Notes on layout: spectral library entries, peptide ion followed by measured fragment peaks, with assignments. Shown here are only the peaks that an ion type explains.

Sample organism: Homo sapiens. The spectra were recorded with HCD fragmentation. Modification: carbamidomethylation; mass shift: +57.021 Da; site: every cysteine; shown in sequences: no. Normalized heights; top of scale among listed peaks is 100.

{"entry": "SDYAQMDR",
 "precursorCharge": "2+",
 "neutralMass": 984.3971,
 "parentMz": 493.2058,
 "peakList": [[136.076, 100, "Y immonium"], [158.092, 4, "y1-NH3"], [175.071, 16, "a2"], [175.119, 33, "y1"], [200.103, 6, "internal-AQ"], [203.066, 17, "b2"], [207.113, 10, "internal-YA-CO"], [235.107, 4, "internal-YA"], [251.103, 10, "internal-DY-CO"], [266.121, 2, "y4-H2O²⁺"], [273.119, 5, "y2-NH3"], [279.098, 3, "internal-DY"], [290.146, 7, "y2"], [348.119, 3, "b3-H2O"], [363.166, 3, "internal-YAQ"], [366.130, 9, "b3"], [404.160, 7, "y3-NH3"], [421.187, 18, "y3"], [531.234, 5, "y4-H2O"], [532.218, 11, "y4-NH3"], [549.245, 42, "y4"], [603.255, 4, "y5-NH3"], [620.282, 66, "y5"], [766.318, 2, "y6-NH3"], [783.346, 34, "y6"], [898.372, 5, "y7"]]}
Probability: 0.99

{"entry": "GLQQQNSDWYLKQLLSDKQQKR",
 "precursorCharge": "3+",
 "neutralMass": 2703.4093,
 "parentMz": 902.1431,
 "peakList": [[136.074, 21, "Y immonium"], [143.117, 100, "a2"], [171.112, 46, "b2"], [175.118, 51, "y1"], [257.123, 36, "internal-QQ"], [299.170, 40, "b3"], [686.401, 18, "y11²⁺"], [687.417, 32, "y5"], [889.477, 44, "y7"], [917.520, 27, "y14²⁺"], [1002.562, 35, "y8"], [1018.555, 13, "y16²⁺"], [1075.574, 49, "y17²⁺"], [1115.646, 15, "y9"], [1131.091, 37, "y18-NH3²⁺"], [1139.594, 40, "y18²⁺"], [1195.116, 32, "y19-NH3²⁺"], [1203.631, 23, "y19²⁺"], [1204.134, 37, "y19²⁺ 13C"], [1243.703, 19, "y10"]]}
Probability: 0.99

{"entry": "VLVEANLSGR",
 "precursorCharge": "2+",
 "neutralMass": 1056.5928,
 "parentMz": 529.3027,
 "peakList": [[158.092, 6, "y1-NH3"], [175.118, 13, "y1"], [185.164, 67, "a2"], [186.087, 8, "internal-AN"], [201.122, 7, "internal-LS"], [213.159, 68, "b2"], [229.117, 13, "internal-VE"], [312.226, 5, "b3"], [319.172, 11, "y3"], [423.224, 5, "y8²⁺"], [432.257, 7, "y4"], [546.297, 17, "y5"], [617.335, 51, "y6"], [728.365, 5, "y7-H2O"], [746.376, 79, "y7"], [845.445, 100, "y8"], [958.530, 9, "y9"]]}
Probability: 0.99

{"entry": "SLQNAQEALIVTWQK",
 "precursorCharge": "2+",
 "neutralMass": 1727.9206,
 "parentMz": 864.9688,
 "peakList": [[129.102, 12, "y1-H2O"], [147.113, 16, "y1"], [159.091, 19, "W immonium"], [173.128, 100, "a2"], [201.123, 83, "b2"], [243.108, 35, "internal-QN"], [257.160, 23, "y2-H2O"], [258.144, 32, "y2-NH3"], [275.171, 31, "y2"], [314.143, 24, "internal-QNA"], [329.182, 22, "b3"], [461.251, 46, "y3"], [497.238, 18, "b5-NH3"], [514.265, 31, "b5"], [562.298, 97, "y4"], [661.366, 66, "y5"], [774.452, 45, "y6"], [887.533, 30, "y7"], [958.570, 42, "y8"], [1087.611, 40, "y9"], [1198.649, 18, "y10-NH3"], [1215.673, 29, "y10"], [1286.711, 24, "y11"], [1400.750, 25, "y12"]]}
Probability: 0.99